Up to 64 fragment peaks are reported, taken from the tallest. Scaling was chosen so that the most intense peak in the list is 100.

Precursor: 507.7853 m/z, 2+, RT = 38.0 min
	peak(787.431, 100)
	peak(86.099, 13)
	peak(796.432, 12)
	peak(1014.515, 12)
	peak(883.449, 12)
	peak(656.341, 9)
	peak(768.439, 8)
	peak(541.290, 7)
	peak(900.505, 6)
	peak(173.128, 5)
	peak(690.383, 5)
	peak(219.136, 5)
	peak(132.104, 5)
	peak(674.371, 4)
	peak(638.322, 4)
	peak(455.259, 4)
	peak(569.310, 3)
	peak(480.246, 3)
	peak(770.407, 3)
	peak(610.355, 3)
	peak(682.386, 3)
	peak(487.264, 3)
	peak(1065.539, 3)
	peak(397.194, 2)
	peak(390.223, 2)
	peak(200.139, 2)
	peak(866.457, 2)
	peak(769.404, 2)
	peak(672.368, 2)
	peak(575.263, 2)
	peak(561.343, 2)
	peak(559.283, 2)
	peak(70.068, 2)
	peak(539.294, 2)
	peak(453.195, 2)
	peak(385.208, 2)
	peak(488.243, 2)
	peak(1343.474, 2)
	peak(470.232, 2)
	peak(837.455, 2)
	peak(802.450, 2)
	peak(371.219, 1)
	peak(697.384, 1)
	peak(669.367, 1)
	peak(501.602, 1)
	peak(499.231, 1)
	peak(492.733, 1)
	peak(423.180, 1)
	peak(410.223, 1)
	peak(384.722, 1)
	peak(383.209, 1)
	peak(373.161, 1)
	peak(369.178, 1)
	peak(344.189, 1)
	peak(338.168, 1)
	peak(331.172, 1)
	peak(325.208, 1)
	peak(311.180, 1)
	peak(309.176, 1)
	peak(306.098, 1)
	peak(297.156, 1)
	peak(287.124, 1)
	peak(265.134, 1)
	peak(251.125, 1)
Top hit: GGLPERSVSL (prob. 0.99)
Modified residues: none; Chemical formula: C43H75N13O15; Calculated mass: 1013.5506 Da; Precursor mass error: +5.4 ppm; Cleavages seen: 6 of 9; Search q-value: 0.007; Order not fixed by the main ion series: R6-V8
Peak assignments:
y7: 787.431
imm(L/I): 86.099
b8: 796.432
b9: 883.449
internal-PERSVS: 656.341
a8: 768.439
y8: 900.505
y6: 690.383
y2: 219.136
y1: 132.104
internal-PERSV: 569.310
y7-NH3: 770.407
a3: 200.139
y6-H2O: 672.368
y5: 561.343
imm(P): 70.068
y7-H2O^2: 385.208
b6-NH3^2: 297.156

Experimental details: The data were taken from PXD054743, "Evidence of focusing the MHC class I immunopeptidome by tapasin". Sample origin: Homo sapiens. Non-denaturing cell lysis, MHC class I immunoaffinity purification with pan-HLA class I antibody W6/32, acid elution of peptides, fractionation into 9 peptide pools per line; DDA on a SCIEX TripleTOF 5600+. Recorded for this sample: strain: LCL 721.220; material: B-lymphoblast cell line; genotype: HLA-B*44:05 with tapasin; extract: MHC class I immunoaffinity purified peptides, acid eluted; fraction: 4. The peptides under study were measured in the absence of a protease digestion step. The spectra were recorded on TripleTOF 5600.